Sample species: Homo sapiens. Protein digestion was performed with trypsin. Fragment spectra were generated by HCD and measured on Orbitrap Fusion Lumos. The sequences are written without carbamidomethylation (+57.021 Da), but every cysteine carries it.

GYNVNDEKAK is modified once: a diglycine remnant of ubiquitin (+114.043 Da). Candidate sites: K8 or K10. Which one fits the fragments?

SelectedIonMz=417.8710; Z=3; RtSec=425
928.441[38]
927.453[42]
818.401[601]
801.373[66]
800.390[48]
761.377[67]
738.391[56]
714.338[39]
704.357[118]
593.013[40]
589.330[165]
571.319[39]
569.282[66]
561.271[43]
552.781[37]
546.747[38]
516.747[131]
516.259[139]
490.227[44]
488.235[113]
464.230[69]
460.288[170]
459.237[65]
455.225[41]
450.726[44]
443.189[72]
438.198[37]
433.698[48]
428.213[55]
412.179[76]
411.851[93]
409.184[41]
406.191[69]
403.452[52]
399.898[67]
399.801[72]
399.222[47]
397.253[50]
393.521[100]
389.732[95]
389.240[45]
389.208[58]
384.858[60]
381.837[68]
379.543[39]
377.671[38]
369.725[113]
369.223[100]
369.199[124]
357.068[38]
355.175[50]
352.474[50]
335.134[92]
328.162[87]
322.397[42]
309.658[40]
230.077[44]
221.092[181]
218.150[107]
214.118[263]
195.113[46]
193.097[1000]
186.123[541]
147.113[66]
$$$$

K8 accounts for y1 at 147.113 and y2 at 218.150, which K10 cannot do. GYNVNDEK(+114.04)AK, with K8 as the site.

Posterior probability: 99%
Labelled peaks: 147.113 (y1); 218.150 (y2); 460.288 (y3); 589.330 (y4); 704.357 (y5); 818.401 (y6); 459.237 (y7++); 516.259 (y8++); 221.092 (b2); 335.134 (b3); 571.319 (y4-H2O); 800.390 (y6-H2O); 801.373 (y6-NH3); 450.726 (y7-NH3++); 193.097 (a2); 186.123 (internal NV-CO); 214.118 (internal NV); 230.077 (internal ND); 328.162 (internal NVN); 443.189 (internal NVND)